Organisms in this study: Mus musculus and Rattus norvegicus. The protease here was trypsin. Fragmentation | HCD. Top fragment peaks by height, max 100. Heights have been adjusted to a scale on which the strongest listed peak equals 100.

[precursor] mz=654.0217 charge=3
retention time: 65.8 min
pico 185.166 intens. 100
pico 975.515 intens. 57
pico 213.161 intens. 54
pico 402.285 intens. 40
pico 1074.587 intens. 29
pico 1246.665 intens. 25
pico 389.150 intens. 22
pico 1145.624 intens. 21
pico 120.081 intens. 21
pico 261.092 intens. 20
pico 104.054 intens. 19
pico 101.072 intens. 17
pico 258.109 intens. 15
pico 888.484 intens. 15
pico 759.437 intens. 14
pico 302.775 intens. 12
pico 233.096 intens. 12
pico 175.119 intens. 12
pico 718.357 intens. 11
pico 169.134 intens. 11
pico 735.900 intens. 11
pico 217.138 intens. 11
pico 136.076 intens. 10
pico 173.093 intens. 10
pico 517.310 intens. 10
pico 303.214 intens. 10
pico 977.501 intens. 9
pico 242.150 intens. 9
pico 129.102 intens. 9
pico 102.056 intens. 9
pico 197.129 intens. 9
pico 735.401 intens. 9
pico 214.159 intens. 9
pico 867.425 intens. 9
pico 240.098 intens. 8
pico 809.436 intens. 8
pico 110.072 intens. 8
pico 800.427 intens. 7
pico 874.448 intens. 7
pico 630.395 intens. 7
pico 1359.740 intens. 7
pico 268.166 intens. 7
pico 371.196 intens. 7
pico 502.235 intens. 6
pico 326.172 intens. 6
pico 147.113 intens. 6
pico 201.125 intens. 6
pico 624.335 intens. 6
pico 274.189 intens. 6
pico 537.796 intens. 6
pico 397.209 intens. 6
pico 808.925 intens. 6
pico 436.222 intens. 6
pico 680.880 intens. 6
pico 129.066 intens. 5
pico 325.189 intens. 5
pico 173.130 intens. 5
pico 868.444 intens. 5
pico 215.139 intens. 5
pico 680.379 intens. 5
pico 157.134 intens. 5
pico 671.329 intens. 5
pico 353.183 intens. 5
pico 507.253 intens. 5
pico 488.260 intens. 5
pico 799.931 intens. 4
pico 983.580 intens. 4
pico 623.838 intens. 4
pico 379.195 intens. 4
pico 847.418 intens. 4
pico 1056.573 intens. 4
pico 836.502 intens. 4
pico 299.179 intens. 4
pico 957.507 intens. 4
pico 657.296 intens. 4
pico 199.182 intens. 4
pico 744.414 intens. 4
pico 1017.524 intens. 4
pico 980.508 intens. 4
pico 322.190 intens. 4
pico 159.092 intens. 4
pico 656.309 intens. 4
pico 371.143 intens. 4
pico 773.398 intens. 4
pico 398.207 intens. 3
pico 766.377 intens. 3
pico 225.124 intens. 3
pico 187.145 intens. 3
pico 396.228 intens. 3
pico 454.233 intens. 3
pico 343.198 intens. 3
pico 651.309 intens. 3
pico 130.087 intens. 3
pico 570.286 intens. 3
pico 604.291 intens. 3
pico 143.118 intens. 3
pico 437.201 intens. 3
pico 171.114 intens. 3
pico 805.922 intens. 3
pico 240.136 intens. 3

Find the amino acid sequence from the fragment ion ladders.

In neutral form, the 3+ precursor at m/z 654.0217 has a mass of 1959.043 Da.

y ladder as read from the C-terminus, with water plus a proton (19.018) as the base:
y1 147.113: +128.095 = K
y2 303.214: +156.101 = R
y3 402.285: +99.071 = V
y4 517.310: +115.025 = D
y5 630.395: +113.085 = L/I
y6 759.437: +129.042 = E
y7 888.484: +129.047 = E
y8 975.515: +87.031 = S
y9 1074.587: +99.072 = V
y10 1145.624: +71.037 = A
y11 1246.665: +101.041 = T
y12 1359.740: +113.075 = L/I
The gap from the last y ion to the whole peptide (MH+) is 600.31, which corresponds to a gap that this step does not resolve

Partial sequence: [600.31]LTAVSEELDVRK. Each L may be isoleucine.

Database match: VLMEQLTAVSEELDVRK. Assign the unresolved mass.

VLMEQ weighs 600.294, for the gap of 600.31.
Calculated mass 1959.035 Da; observed 1959.043 Da.

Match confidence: 99%
Fragment matches: 101.072 = Imm-Q, 102.056 = Imm-E, 104.054 = Imm-M, 129.102 = y1-H2O, 130.087 = y1-NH3, 143.118 = internal AV-CO, 147.113 = y1, 171.114 = internal AV, 173.093 = internal TA, 185.166 = a2, 187.145 = internal LT-CO, 197.129 = internal LT-H2O, 213.161 = b2, 215.139 = internal LT, 233.096 = internal ME-CO, 240.098 = internal EQ-H2O, 242.150 = internal QL, 258.109 = internal EQ, 261.092 = internal ME, 303.214 = y2, 325.189 = internal QLT-H2O, 343.198 = internal QLT, 353.183 = internal EQL-H2O, 371.196 = internal EQL, 389.150 = internal MEQ, 402.285 = y3, 488.260 = y8++, 502.235 = internal LMEQ, 517.310 = y4, 537.796 = y9++, 623.838 = y11++, 624.335 = y11++ isotope, 630.395 = y5, 680.379 = y12++, 680.880 = y12++ isotope, 735.401 = y13-H2O++, 735.900 = y13-NH3++, 744.414 = y13++, 759.437 = y6, 799.931 = y14-H2O++, 800.427 = y14-NH3++, 808.925 = y14++, 874.448 = y15++, 888.484 = y7, 957.507 = y8-H2O, 975.515 = y8, 1056.573 = y9-H2O, 1074.587 = y9, 1145.624 = y10, 1246.665 = y11, 1359.740 = y12